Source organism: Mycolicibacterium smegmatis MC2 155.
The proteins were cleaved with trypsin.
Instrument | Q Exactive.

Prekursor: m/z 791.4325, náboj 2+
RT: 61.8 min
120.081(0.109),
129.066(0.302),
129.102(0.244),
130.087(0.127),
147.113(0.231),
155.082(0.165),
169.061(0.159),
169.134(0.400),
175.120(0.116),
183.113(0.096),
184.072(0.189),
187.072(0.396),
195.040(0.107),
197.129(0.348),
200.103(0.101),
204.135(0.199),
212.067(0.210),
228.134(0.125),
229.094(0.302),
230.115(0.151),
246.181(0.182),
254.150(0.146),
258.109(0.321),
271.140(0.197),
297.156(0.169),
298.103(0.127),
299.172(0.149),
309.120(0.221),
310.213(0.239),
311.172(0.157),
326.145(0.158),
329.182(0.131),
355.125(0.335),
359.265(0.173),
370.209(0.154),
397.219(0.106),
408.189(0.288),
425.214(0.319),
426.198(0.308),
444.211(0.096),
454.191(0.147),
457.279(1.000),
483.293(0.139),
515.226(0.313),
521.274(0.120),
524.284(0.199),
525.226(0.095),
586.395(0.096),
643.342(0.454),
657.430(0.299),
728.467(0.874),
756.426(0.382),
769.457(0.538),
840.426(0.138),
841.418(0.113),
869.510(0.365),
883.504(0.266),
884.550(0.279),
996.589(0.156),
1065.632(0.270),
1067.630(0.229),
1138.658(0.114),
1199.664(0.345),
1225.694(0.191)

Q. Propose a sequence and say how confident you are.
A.
  GAEVSAALNPAQQVVK (99%)

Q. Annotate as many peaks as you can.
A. 769.457 [y7], 258.109 [b3], 425.214 [PAQQ internal], 426.198 [b5-H2O], 129.066 [b2], 883.504 [y8], 129.102 [y1-H2O], 147.113 [y1], 1067.630 [y10], 524.284 [PAQQV internal], 1225.694 [y12], 246.181 [y2], 297.156 [PAQ internal], 996.589 [y9], 370.209 [AALN internal], 230.115 [a3], 299.172 [ALN internal], 329.182 [VSAA internal], 130.087 [y1-NH3], 1138.658 [y11], 444.211 [b5]

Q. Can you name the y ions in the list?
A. y1, y2, y7, y8, y9, y10, y11 and y12.

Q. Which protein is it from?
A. Signal recognition particle protein (ffh, A0QV32), residues 61 to 76.

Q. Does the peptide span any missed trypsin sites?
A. No site was missed.

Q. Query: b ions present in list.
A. b2, b3 and b5.